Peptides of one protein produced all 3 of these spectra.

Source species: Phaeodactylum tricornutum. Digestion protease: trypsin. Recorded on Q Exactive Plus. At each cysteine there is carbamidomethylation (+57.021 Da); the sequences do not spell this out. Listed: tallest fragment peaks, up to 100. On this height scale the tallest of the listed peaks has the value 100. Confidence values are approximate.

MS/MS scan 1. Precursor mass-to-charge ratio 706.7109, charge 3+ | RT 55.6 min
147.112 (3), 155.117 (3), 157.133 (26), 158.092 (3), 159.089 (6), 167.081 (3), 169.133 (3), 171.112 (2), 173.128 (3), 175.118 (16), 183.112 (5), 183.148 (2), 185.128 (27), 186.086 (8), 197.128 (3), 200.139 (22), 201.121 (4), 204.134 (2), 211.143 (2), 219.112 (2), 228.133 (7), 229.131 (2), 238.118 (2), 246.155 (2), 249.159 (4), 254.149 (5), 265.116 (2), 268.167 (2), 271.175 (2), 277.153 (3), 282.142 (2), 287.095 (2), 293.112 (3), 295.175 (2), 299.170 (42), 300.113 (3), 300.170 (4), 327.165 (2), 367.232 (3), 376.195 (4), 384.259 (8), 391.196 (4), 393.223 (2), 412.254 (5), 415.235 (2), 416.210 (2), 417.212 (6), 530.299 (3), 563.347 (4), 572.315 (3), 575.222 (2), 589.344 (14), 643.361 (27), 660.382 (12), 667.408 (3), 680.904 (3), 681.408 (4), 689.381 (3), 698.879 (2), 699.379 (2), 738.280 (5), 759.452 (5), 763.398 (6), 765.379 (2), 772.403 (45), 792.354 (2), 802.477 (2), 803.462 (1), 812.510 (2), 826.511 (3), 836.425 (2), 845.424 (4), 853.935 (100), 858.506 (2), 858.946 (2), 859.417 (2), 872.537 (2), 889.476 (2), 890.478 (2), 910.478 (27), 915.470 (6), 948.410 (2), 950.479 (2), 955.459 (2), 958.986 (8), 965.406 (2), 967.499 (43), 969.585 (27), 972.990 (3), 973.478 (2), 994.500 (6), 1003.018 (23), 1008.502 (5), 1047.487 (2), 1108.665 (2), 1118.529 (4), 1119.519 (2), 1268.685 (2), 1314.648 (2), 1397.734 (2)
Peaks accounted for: [(175.118, "y1 +R"), (246.155, "y2 +A"), (393.223, "y3 +F"), (589.344, "y5 +PV"), (295.175, "y5^2"), (660.382, "y6 +A"), (759.452, "y7 +V"), (872.537, "y8 +L"), (969.585, "y9 +P"), (563.347, "y10^2 +R"), (643.361, "y11^2 +C"), (772.403, "y13^2 +EE"), (853.935, "y14^2 +Y"), (910.478, "y15^2 +L"), (967.499, "y16^2 +N"), (1003.018, "y17^2 +A"), (185.128, "b2 +LA"), (299.170, "b3 +N"), (412.254, "b4 +L"), (158.092, "y1-17"), (229.131, "y2-17"), (376.195, "y3-17"), (572.315, "y5-17"), (1108.665, "y10-17"), (1268.685, "y11-17"), (1397.734, "y12-17"), (698.879, "y12-18^2"), (763.398, "y13-18^2"), (845.424, "y14-17^2"), (958.986, "y16-17^2"), (994.500, "y17-17^2"), (282.142, "b3-17"), (157.133, "a2"), (271.175, "a3"), (384.259, "a4"), (169.133, "internal-PV-28"), (171.112, "internal-VA"), (183.148, "internal-PL-28"), (186.086, "internal-AN"), (197.128, "internal-PV"), (200.139, "internal-NL-28"), (211.143, "internal-PL"), (219.112, "internal-FA"), (228.133, "internal-NL"), (249.159, "internal-LY-28"), (265.116, "internal-YE-28"), (268.167, "internal-VAP"), (277.153, "internal-LY"), (293.112, "internal-YE"), (367.232, "internal-VAPV"), (391.196, "internal-NLY"), (415.235, "internal-APVF"), (575.222, "internal-EECR"), (699.379, "y12-18^2 13C")]
ID: LANLYEECRPLVAPVFAR (confidence 0.99)

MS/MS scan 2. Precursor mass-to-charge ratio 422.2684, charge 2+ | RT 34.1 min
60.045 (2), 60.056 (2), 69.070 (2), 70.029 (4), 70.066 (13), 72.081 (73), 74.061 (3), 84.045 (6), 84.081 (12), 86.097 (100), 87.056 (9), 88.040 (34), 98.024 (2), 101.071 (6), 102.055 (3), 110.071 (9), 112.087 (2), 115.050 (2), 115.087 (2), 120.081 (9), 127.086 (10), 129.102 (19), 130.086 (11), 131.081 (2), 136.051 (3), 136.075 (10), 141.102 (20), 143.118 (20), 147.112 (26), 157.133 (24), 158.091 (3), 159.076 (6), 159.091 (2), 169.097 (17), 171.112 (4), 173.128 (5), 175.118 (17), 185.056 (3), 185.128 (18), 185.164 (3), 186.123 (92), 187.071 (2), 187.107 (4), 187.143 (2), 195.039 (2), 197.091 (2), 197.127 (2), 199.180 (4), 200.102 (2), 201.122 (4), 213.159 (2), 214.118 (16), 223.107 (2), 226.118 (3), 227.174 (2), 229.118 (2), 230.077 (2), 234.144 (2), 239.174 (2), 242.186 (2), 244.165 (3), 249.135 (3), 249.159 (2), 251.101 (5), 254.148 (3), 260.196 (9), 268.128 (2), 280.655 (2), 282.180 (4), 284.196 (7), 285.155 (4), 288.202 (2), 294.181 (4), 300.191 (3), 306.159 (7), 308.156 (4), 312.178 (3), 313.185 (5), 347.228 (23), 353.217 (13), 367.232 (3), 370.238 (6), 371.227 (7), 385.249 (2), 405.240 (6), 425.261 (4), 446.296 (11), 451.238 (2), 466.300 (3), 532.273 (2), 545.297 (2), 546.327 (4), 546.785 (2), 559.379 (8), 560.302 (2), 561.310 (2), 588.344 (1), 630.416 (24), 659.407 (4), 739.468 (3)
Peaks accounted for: [(147.112, "y1 +K"), (260.196, "y2 +I"), (347.228, "y3 +S"), (446.296, "y4 +V"), (559.379, "y5 +L"), (630.416, "y6 +A"), (214.118, "b2 +NV"), (285.155, "b3 +A"), (129.102, "y1-18"), (130.086, "y1-17"), (242.186, "y2-18"), (197.091, "b2-17"), (268.128, "b3-17"), (87.056, "a1"), (186.123, "a2"), (143.118, "internal-VA-28"), (157.133, "internal-AL-28"), (169.097, "internal-VS-18"), (171.112, "internal-VA"), (173.128, "internal-SI-28"), (185.128, "internal-AL"), (185.164, "internal-LV-28"), (187.107, "internal-VS"), (201.122, "internal-SI"), (213.159, "internal-LV"), (282.180, "internal-LVS-18"), (284.196, "internal-VAL"), (300.191, "internal-LVS"), (371.227, "internal-ALVS"), (60.045, "imm(S)"), (72.081, "imm(V)"), (84.081, "imm(K-17)"), (86.097, "imm(L/I)")]
ID: NVALVSIK (confidence 0.99)

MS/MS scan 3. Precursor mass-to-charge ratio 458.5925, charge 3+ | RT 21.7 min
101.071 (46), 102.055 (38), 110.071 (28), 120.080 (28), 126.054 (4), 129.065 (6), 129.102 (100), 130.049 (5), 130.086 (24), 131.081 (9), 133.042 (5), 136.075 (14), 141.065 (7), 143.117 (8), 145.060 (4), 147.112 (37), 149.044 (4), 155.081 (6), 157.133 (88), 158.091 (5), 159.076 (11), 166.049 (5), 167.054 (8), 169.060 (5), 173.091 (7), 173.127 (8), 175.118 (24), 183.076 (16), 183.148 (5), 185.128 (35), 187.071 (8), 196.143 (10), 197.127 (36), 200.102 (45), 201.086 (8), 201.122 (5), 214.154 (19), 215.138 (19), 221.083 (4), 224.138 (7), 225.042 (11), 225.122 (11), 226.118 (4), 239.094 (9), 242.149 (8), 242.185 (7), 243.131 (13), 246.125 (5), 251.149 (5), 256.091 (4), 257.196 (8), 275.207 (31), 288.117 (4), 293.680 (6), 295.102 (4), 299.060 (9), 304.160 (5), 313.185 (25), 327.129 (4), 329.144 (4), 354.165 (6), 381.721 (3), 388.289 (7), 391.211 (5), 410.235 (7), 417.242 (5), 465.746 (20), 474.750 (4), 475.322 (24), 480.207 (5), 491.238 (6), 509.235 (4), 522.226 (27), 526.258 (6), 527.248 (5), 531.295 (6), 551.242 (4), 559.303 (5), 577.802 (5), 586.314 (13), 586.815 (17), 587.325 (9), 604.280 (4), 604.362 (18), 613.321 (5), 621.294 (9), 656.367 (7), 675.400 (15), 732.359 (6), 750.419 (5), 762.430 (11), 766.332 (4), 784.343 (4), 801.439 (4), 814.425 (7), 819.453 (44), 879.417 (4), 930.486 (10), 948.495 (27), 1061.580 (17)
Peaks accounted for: [(147.112, "y1 +K"), (275.207, "y2 +K"), (388.289, "y3 +I"), (475.322, "y4 +S"), (604.362, "y5 +E"), (675.400, "y6 +A"), (762.430, "y7 +S"), (381.721, "y7^2"), (819.453, "y8 +G"), (948.495, "y9 +E"), (474.750, "y9^2"), (1061.580, "y10 +L"), (531.295, "y10^2"), (185.128, "b2 +LA"), (313.185, "b3 +Q"), (129.102, "y1-18"), (130.086, "y1-17"), (257.196, "y2-18"), (293.680, "y5-18^2"), (801.439, "y8-18"), (930.486, "y9-18"), (465.746, "y9-18^2"), (586.314, "y11-18^2"), (586.815, "y11-17^2"), (157.133, "a2"), (288.117, "internal-SAE"), (101.071, "imm(Q)"), (102.055, "imm(E)")]
ID: LAQLEGSAESIKK (confidence 0.99)

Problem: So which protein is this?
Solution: AP-2 complex subunit alpha (AP1alpha, B7FY75).

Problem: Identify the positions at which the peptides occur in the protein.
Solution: LAQLEGSAESIKK (413-425), LANLYEECRPLVAPVFAR (606-623), NVALVSIK (1009-1016).

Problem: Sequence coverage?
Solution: A total of 39 of 1019 residues (4%).